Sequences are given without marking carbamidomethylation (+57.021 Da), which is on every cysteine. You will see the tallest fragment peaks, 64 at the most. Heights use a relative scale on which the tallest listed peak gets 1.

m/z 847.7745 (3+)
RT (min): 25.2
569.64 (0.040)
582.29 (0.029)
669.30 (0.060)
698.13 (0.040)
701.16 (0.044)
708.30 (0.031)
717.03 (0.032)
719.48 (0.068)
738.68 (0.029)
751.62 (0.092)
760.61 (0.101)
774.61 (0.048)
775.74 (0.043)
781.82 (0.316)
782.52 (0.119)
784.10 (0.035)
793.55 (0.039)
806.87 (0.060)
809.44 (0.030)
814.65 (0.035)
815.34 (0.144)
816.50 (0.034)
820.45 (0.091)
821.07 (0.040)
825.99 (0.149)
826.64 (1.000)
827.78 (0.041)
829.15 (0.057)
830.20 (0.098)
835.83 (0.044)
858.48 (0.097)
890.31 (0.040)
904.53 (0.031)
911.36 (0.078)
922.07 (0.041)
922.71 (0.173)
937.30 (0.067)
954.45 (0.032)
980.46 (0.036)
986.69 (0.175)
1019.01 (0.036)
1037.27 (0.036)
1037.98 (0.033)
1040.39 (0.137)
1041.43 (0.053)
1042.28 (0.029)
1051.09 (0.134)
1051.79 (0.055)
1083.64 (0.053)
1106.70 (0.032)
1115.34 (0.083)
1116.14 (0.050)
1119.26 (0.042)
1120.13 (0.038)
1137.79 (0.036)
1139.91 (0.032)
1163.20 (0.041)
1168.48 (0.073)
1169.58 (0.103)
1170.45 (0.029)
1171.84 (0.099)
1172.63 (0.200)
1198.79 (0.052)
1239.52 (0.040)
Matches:
* VVLEEKKPM[Oxidation]MTAKEEISNYTGK (weak)
* VVLEEKKPMM[Oxidation]TAKEEISNYTGK (weak)
Protein match: Aldehyde-alcohol dehydrogenase (C8U37_1337, A0A2T5I843) | Residues: 6-27 | Taxon: Trichococcus patagoniensis | Measured neutral mass: 2540.302 Da
Peak identities (best match):
* 582.29 = y5
* 669.30 = y6
* 751.62 = b13^2
* 781.82 = y20^3
* 782.52 = y7
* 826.64 = b7
* 827.78 = b7 13C
* 858.48 = y15^2
* 911.36 = y8
* 922.71 = y16^2
* 986.69 = y17^2
* 1040.39 = y9
* 1041.43 = y9 13C
* 1051.09 = y18^2
* 1115.34 = y19^2
* 1168.48 = y10
* 1169.58 = b20^2
* 1171.84 = y20^2
* 1239.52 = y11

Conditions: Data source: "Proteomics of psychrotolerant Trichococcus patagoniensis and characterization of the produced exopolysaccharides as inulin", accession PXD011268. Organism of origin: Trichococcus patagoniensis. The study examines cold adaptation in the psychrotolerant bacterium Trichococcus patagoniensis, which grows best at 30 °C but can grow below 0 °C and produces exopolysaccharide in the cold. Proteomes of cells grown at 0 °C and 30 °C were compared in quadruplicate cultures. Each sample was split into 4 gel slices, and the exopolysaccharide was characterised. Sample details: strain: DSM 18806T; material: cells; treatment: growth at 30 °C; extract: French press lysate, in-gel tryptic digest; fraction: gel slice a. Protease for the digest: trypsin. Fragmentation: CID; instrument: LTQ Orbitrap. MS2 resolution: low (0.5 m/z tolerance).